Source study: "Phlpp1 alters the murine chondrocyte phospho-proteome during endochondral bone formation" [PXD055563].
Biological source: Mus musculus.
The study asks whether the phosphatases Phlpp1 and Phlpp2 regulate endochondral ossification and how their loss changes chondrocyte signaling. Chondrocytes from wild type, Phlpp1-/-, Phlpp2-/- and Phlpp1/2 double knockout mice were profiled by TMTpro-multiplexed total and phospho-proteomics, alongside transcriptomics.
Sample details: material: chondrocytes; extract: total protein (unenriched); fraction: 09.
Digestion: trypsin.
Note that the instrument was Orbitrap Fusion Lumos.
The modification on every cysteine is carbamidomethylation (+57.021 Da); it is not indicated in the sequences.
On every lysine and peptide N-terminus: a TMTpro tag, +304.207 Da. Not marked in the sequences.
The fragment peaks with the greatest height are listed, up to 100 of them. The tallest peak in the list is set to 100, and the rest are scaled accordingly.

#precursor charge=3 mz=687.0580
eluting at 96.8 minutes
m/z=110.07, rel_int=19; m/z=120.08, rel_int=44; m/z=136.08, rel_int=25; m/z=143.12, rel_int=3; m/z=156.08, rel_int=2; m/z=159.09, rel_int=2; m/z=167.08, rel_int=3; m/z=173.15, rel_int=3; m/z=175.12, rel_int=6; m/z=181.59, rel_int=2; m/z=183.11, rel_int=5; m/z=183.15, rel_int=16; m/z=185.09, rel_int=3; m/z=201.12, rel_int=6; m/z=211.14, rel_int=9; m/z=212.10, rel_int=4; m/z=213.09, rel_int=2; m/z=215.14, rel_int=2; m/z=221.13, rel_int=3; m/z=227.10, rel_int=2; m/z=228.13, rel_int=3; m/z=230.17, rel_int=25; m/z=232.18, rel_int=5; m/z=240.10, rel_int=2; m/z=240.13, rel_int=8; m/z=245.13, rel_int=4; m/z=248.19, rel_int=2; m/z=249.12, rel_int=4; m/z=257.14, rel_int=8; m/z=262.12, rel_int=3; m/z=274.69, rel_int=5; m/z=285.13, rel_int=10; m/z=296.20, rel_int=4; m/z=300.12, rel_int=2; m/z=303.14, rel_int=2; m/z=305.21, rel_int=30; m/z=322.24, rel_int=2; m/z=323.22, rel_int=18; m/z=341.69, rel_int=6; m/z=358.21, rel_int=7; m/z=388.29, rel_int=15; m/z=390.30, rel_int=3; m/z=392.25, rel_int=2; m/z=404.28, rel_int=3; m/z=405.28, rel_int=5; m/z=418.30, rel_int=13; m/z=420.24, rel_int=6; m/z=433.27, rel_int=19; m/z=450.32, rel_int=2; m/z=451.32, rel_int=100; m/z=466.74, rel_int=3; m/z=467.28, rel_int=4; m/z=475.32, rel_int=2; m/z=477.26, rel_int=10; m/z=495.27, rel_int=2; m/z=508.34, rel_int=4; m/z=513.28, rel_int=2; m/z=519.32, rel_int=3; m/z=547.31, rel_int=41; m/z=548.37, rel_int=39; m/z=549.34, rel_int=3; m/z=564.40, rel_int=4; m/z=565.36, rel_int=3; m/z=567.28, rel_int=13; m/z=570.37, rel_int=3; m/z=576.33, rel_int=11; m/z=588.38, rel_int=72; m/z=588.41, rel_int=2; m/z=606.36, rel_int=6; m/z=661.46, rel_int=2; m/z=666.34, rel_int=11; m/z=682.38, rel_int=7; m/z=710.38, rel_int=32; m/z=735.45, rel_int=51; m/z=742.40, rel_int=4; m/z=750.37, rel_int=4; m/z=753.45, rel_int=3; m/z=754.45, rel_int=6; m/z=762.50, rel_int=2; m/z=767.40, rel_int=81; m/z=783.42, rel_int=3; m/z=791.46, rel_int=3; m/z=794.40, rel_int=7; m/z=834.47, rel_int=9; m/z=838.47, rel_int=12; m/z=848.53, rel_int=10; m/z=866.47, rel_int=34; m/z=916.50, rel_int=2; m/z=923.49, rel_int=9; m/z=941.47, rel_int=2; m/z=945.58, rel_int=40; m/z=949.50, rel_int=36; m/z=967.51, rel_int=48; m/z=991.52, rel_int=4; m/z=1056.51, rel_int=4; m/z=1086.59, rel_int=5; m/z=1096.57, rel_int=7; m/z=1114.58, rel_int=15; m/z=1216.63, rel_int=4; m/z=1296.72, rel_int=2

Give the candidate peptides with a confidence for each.
QNYGVTFPIFHK [0.99]

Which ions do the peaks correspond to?
y1 = 451.32 | y2 = 588.38 | y3 = 735.45 | y4 = 848.53 | y5 = 945.58 | b1 = 433.27 | b2 = 547.31 | b3 = 710.38 | b4 = 767.40 | b5 = 866.47 | b6 = 967.51 | b7 = 1114.58 | y2-18 = 570.37 | b4-17 = 750.37 | b6-18 = 949.50 | b7-18 = 1096.57 | a1 = 405.28 | a2 = 519.32 | a3 = 682.38 | a5 = 838.47 | a7 = 1086.59 | int(VT-18) = 183.11 | int(PI-28) = 183.15 | int(VT) = 201.12 | int(PI) = 211.14 | int(TF-28) = 221.13 | int(FP) = 245.13 | int(TF) = 249.12 | int(FH-28) = 257.14 | int(FH) = 285.13 | int(FPI) = 358.21 | int(PIFH) = 495.27 | imm. H = 110.07 | imm. F = 120.08 | imm. Y = 136.08 | whole tag = 305.21